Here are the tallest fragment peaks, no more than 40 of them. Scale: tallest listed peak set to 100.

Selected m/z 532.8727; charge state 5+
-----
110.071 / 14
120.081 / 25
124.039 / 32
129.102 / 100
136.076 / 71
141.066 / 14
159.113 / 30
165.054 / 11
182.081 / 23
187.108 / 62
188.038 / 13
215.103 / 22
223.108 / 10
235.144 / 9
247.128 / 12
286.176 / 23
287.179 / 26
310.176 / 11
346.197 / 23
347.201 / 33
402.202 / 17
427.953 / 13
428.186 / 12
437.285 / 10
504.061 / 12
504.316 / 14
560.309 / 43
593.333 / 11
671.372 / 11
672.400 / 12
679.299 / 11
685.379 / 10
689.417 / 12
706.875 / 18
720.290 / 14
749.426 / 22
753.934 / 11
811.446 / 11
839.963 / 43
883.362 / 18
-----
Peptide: GM[+15.9949]GQKDSYVGDEAQSKRGILTLKY
Confidence: probable
Modified residues: oxidation on M2; Monoisotopic mass: 2659.3276 Da; Error: -0.2 ppm; Explained intensity: 32%; Observed mass: 2659.327 Da; Residues whose order the peaks leave open: G1-S7, A13-L22
Marked peaks:
- 136.076: immonium Y
- 141.066: b2-CH4SO
- 182.081: y1
- 310.176: y2
- 560.309: y15+++
- 593.333: y16+++
- 689.417: y12++
- 720.290: b7
- 753.934: y13++
- 811.446: y14++
- 839.963: y15++
- 883.362: b8

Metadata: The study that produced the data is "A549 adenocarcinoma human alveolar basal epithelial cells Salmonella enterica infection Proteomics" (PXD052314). The study covers Escherichia coli and Homo sapiens. Conditions of this sample: strain: A549; material: cells. No digest: the peptides were measured without adding a protease. Instrument: Orbitrap Exploris 480 (fragmentation by HCD).